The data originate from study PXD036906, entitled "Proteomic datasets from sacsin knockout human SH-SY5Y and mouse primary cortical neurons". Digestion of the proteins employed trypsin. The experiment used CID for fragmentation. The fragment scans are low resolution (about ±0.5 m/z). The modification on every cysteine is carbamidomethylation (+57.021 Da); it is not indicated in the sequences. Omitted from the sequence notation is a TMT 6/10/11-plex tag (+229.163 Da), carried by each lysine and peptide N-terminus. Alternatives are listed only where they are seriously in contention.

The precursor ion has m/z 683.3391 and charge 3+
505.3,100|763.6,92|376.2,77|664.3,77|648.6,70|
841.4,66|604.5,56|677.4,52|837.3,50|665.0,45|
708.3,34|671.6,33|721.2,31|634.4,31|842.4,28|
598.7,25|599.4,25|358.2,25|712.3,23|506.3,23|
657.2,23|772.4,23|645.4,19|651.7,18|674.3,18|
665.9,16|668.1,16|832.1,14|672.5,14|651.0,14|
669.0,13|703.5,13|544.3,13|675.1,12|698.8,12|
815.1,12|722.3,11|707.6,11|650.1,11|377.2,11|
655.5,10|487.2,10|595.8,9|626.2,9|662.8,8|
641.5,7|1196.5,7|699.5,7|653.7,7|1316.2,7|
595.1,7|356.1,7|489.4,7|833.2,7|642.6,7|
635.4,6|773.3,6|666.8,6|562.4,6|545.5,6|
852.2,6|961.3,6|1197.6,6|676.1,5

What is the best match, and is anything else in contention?
QPWAEPEEMSEEK (confident)

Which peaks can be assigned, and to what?
358.2 (b1); 376.2 (y1); 377.2 (y1 iso1); 487.2 (y2-H2O); 505.3 (y2); 506.3 (y2 iso1); 595.8 (y8-NH3++ or y8-H2O++); 598.7 (b8++); 604.5 (y8++); 634.4 (y3); 635.4 (y3 iso1); 641.5 (b3); 655.5 (b9-H2O++); 664.3 (b9++); 677.4 (precursor-H2O+++); 698.8 (b10-H2O++); 708.3 (b10++); 712.3 (b4); 721.2 (y4); 722.3 (y4 iso1); 772.4 (b11++); 837.3 (b12++); 841.4 (b5); 842.4 (b5 iso1); 1196.5 (b8); 1197.6 (b8 iso1)

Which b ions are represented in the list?
b1, b3, b4, b5, b8, b9, b10, b11 and b12.